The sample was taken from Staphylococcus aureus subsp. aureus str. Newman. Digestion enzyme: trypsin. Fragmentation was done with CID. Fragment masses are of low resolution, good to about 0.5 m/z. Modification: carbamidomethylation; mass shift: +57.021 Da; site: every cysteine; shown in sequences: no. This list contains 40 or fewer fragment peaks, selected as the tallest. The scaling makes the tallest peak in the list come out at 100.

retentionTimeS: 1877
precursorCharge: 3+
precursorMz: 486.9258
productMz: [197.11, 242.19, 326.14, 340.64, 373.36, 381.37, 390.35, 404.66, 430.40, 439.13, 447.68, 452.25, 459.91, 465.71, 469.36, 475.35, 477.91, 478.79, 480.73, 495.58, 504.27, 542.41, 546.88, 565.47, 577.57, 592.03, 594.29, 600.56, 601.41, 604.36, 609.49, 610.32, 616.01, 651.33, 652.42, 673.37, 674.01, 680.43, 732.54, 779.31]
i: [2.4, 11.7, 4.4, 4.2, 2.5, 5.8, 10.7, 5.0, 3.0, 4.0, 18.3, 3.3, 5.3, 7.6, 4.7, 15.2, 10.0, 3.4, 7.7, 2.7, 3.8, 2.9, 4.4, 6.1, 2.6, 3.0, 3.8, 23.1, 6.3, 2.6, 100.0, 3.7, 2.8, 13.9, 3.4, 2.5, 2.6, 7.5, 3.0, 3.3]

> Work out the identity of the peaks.
- 594.29: y(5)
- 651.33: y(6) +G
- 326.14: y(6)^2
- 779.31: y(7) +Q
- 390.35: y(7)^2
- 447.68: y(8)^2 +D
- 504.27: y(9)^2 +L
- 609.49: y(11)^2 +PI
- 673.37: y(12)^2 +K
- 242.19: b(2) +LK
- 565.47: b(5) +PIL
- 680.43: b(6) +D
- 600.56: y(11)-H2O^2
- 652.42: y(6)+i

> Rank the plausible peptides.
LKPILDQGM(ox)ENGK (0.99)

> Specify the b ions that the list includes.
b2, b5 and b6.